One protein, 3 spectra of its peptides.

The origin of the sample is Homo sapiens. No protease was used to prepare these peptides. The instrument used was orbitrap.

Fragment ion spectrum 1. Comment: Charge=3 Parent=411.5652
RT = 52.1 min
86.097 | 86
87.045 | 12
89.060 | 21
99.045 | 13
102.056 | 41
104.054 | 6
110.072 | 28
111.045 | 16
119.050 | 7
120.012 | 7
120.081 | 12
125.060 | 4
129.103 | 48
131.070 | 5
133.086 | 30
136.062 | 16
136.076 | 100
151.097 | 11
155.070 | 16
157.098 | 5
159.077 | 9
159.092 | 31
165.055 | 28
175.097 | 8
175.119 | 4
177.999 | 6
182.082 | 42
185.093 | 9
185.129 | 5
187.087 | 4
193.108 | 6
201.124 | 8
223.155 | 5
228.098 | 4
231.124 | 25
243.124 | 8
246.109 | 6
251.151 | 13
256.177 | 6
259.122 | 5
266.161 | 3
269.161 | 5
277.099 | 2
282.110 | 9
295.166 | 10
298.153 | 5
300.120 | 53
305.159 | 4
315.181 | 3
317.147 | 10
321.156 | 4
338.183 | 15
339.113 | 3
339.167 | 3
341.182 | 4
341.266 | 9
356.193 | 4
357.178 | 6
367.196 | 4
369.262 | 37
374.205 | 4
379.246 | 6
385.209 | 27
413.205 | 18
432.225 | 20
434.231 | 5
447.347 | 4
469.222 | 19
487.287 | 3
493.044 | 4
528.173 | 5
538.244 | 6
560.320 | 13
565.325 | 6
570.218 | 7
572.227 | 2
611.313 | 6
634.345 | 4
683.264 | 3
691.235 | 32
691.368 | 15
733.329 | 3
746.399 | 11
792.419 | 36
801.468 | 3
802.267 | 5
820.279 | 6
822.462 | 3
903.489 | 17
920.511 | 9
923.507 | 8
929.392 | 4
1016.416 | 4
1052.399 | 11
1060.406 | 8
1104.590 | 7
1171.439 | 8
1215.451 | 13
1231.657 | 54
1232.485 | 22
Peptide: KTGSLWKHLY
Confidence: confident, 99%
Explained peaks: 182.082 [y1] | 295.166 [y2] | 432.225 [y3] | 560.320 [y4] | 746.399 [y5] | 1104.590 [y9] | 374.205 [b4] | 487.287 [b5] | 801.468 [b7] | 269.161 [b3-18] | 356.193 [b4-18] | 357.178 [b4-17] | 920.511 [b8-18] | 228.098 [internal-TGS-18] | 246.109 [internal-TGS] | 379.246 [internal-KHL] | 565.325 [internal-LWKH] | 86.097 [L/I immonium] | 110.072 [H immonium] | 136.076 [Y immonium] | 159.092 [W immonium]

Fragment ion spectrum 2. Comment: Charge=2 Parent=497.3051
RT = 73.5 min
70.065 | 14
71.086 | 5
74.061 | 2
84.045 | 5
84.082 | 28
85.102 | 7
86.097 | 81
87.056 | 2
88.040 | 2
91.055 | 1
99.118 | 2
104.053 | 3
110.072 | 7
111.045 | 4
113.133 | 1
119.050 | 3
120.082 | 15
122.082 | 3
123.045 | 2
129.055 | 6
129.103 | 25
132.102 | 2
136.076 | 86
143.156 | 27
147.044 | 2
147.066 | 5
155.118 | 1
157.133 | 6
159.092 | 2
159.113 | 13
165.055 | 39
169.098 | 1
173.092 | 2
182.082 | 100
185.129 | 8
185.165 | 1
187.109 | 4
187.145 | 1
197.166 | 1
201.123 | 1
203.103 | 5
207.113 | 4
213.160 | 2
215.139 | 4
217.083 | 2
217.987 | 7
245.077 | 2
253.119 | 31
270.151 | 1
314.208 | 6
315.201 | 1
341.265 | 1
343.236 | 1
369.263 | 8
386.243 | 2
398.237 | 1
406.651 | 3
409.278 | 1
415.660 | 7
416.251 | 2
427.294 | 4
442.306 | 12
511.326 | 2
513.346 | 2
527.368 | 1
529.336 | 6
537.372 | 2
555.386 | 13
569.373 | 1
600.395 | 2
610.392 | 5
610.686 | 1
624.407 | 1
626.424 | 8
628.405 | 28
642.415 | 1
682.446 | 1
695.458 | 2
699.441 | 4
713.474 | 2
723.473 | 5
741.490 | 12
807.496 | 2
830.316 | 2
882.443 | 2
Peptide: SVKTLVLAY
Confidence: confident, 99%
Explained peaks: 182.082 [y1] | 253.119 [y2] | 807.496 [y7] | 187.109 [b2] | 315.201 [b3] | 416.251 [b4] | 529.336 [b5] | 628.405 [b6] | 741.490 [b7] | 169.098 [b2-18] | 398.237 [b4-18] | 511.326 [b5-18] | 610.392 [b6-18] | 723.473 [b7-18] | 159.113 [a2] | 157.133 [internal-LA-28] | 185.129 [internal-LA] | 185.165 [internal-LV-28] | 187.145 [internal-TL-28] | 213.160 [internal-LV] | 215.139 [internal-TL] | 314.208 [internal-TLV] | 343.236 [internal-KTL] | 427.294 [internal-TLVL] | 442.306 [internal-VKTL] | 74.061 [T immonium] | 84.082 [K-17 immonium] | 86.097 [L/I immonium] | 136.076 [Y immonium]

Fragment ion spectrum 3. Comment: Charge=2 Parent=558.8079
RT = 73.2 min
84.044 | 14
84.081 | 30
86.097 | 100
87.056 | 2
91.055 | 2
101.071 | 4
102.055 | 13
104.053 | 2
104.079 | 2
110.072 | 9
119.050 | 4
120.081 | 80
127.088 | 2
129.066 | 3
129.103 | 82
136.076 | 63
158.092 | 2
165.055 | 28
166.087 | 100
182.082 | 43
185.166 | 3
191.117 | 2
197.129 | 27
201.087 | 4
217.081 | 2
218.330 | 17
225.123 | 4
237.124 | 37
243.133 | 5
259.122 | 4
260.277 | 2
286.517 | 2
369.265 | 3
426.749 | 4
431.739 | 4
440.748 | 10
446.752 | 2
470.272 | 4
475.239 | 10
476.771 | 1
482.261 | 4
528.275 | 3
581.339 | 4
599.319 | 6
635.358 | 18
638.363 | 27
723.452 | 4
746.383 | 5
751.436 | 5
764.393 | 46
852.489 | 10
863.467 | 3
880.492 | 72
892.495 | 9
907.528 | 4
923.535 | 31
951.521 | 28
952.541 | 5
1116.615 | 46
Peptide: [Gln->pyro-Glu]-QLKERLEAF
Confidence: confident, 99%
Explained peaks: 166.087 [y1] | 237.124 [y2] | 635.358 [y5] | 764.393 [y6] | 892.495 [y7] | 446.752 [y7(2+)] | 225.123 [b2] | 482.261 [b4] | 638.363 [b5] | 751.436 [b6] | 880.492 [b7] | 440.748 [b7(2+)] | 951.521 [b8] | 746.383 [y6-18] | 863.467 [b7-17] | 431.739 [b7-18(2+)] | 84.044 [a1] | 197.129 [a2] | 723.452 [a6] | 852.489 [a7] | 923.535 [a8] | 201.087 [internal-EA] | 243.133 [internal-LE] | 470.272 [internal-RLEA] | 528.275 [internal-ERLE] | 84.081 [K-17 immonium] | 86.097 [L/I immonium] | 101.071 [Q immonium] | 102.055 [E immonium] | 120.081 [F immonium]

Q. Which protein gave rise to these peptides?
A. F-box/LRR-repeat protein 5 (FBXL5, Q9UKA1).

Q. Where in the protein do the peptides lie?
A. QLKERLEAF (111-119), KTGSLWKHLY (240-249), SVKTLVLAY (331-339).

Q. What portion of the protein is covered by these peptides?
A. 28 out of 691 residues (4%).